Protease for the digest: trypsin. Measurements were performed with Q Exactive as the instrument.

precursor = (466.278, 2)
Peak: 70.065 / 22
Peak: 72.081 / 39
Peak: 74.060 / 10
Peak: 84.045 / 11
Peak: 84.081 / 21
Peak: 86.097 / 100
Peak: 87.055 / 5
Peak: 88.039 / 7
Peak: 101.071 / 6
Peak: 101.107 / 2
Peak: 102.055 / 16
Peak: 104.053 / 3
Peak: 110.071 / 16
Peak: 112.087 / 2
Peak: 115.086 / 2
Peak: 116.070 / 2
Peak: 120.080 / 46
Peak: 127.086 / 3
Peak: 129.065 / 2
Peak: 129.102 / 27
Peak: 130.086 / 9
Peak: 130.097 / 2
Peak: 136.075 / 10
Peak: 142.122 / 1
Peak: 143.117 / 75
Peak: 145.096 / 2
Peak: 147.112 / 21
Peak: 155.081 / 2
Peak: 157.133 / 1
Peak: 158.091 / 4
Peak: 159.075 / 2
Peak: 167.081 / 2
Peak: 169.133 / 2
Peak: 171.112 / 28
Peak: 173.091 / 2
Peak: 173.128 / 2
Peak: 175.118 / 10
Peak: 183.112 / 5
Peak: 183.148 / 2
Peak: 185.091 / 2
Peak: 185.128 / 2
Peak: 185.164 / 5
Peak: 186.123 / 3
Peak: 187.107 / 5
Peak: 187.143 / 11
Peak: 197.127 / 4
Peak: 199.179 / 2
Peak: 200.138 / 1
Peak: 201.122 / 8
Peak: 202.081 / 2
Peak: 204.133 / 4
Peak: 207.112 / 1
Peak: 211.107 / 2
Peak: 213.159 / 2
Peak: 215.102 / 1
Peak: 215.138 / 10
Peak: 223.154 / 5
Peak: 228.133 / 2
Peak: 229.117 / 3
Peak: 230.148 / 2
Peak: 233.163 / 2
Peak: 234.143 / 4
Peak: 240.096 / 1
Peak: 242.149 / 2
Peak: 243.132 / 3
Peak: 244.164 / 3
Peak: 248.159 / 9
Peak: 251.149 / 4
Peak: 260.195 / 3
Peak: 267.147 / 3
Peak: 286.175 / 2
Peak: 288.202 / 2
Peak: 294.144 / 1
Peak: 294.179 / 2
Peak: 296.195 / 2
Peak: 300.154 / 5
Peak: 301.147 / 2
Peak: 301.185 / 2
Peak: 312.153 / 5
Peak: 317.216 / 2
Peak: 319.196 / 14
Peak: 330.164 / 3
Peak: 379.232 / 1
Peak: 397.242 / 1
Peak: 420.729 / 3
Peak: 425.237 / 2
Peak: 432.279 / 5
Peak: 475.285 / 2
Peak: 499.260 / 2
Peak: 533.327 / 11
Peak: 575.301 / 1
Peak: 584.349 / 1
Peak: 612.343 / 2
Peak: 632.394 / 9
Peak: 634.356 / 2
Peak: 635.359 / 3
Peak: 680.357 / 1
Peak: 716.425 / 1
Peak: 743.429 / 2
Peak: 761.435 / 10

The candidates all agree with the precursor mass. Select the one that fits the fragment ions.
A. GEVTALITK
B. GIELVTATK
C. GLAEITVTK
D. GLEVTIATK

The answer is D. Matched b and y ion counts: 2 for A, 7 for B, 5 for C and 9 for D.

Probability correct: 0.99
Annotated peaks: 147.112 (y1 +K); 248.159 (y2 +T); 319.196 (y3 +A); 432.279 (y4 +I); 533.327 (y5 +T); 632.394 (y6 +V); 761.435 (y7 +E); 171.112 (b2 +GL); 300.154 (b3 +E); 129.102 (y1-H2O); 130.086 (y1-NH3); 230.148 (y2-H2O); 301.185 (y3-H2O); 743.429 (y7-H2O); 143.117 (a2); 145.096 (internal AT-CO); 155.081 (internal AT-H2O); 157.133 (internal IA-CO); 173.091 (internal AT); 173.128 (internal VT-CO); 183.112 (internal VT-H2O); 185.128 (internal IA); 187.143 (internal TI-CO); 197.127 (internal TI-H2O); 201.122 (internal VT); 211.107 (internal EV-H2O); 215.138 (internal TI); 229.117 (internal EV); 243.132 (internal LE); 286.175 (internal TIA); 312.153 (internal EVT-H2O); 330.164 (internal EVT); 72.081 (imm V); 74.060 (imm T); 84.045 (imm E-H2O); 84.081 (imm K-NH3); 86.097 (imm L/I); 101.107 (imm K); 102.055 (imm E)